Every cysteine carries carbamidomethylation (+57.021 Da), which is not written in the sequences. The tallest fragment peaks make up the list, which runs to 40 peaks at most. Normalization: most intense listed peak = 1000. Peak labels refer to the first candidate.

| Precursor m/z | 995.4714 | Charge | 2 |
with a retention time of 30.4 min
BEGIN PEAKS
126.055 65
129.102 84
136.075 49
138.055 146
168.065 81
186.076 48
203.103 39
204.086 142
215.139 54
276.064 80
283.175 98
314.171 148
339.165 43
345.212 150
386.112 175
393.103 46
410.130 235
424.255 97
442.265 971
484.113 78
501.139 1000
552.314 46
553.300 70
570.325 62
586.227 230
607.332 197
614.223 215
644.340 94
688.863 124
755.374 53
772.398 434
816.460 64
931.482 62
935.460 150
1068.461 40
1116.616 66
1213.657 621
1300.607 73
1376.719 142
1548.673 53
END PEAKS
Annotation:
ion	m/z
y3 +PTK	345.212
y4 +P	442.265
y5 +Q	570.325
y7 +FV	816.460
y8 +D	931.482
y11 +PGK	1213.657
y11^2+	607.332
y12 +Y	1376.719
y12^2+	688.863
b3 +(pyro)-QNC	386.112
b4 +D	501.139
b5 +I	614.223
b13	1548.673
y1-H2O	129.102
y4-H2O	424.255
y5-H2O	552.314
y5-NH3	553.300
b4-NH3	484.113
a5	586.227
int CD	276.064
int PGK	283.175
int PGKDFV	644.340
Y immonium	136.075
Peptide matches: {"(pyro)-QNCDIYPGKDFVQPPTK": 0.99}
Calculated mass: 1988.9302 Da
Error: -1.0 ppm
Explained intensity: 72%
Bond coverage: 9 of 16
Protein match: Kininogen-1 (KNG1, P01042)
Location: 246-262
Neutral mass: 1988.928 Da
Order not shown by the fragments: Q1-C3, P7-K9, F11-V12, P15-K17

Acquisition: The material is from Homo sapiens. Fragmentation | HCD.